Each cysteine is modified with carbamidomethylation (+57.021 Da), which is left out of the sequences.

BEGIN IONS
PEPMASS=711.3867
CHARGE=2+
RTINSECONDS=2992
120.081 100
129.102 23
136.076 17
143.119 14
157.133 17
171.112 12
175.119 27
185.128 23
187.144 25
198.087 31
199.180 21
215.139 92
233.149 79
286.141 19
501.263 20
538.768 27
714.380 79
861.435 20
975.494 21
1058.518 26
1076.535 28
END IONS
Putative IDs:
1. KGTDVNVFNTILT, 99%
Modified residues: none; Calculated mass: 1420.7562 Da; Explained intensity: 68%; Backbone bonds with an ion: 6 of 12; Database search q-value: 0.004; Protein match: Annexin A1 (ANXA1, P04083); Protein's organism: Homo sapiens; Neutral mass: 1420.759 Da; Peptide ends: one end was not made by the enzyme; Order taken from the database: K1-V5, N6-V7, L12-T13
Peak identities:
* 120.081 = imm F
* 215.139 = y2-H2O
* 714.380 = b7
* 233.149 = y2
* 1076.535 = b10
* 538.768 = b10²⁺
* 1058.518 = b10-H2O
* 975.494 = b9
* 861.435 = b8
* 501.263 = b5

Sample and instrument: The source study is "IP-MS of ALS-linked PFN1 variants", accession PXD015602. The sample derives from Homo sapiens. Proteolysis: trypsin. Instrument: Q Exactive (fragmentation by HCD).